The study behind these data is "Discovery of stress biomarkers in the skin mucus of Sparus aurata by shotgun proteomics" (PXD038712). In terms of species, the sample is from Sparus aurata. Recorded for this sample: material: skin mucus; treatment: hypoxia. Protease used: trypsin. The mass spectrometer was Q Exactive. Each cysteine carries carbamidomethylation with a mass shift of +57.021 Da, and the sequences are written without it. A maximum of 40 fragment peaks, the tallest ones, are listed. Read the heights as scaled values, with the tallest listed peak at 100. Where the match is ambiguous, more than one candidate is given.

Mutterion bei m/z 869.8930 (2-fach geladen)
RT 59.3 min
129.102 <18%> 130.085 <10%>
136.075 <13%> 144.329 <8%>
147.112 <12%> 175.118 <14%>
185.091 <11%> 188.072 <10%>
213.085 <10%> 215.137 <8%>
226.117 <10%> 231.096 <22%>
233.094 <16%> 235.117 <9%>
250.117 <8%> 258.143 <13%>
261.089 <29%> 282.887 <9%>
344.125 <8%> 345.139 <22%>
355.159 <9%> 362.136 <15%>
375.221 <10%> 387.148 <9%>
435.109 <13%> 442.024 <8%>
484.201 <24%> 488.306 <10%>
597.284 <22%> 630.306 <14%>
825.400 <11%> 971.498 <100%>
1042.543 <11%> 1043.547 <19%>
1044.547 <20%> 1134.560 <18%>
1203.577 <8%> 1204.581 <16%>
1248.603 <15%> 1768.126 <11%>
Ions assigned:
y1: 147.112
y3: 375.221
y4: 488.306
y8: 971.498
y9: 1134.560
y10: 1248.603
b2: 261.089
b3: 362.136
y1-H2O: 129.102
y1-NH3: 130.085
y2-H2O: 258.143
b3-H2O: 344.125
a2: 233.094
internal ET-H2O: 213.085
internal PQ: 226.117
internal ET: 231.096
internal TEN: 345.139
internal PQE: 355.159
internal QEE: 387.148
internal PQEE: 484.201
internal PQEEI: 597.284
Imm-Y: 136.075
Hits:
1. METENYPQEEIVEK, high
Modifications: none
Theoretical neutral mass: 1737.7767 Da
Precursor error: -3.0 ppm
Share of listed intensity explained: 67%
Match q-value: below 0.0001
Residues the ladder does not order: M1-E2, P7-E10, V12-E13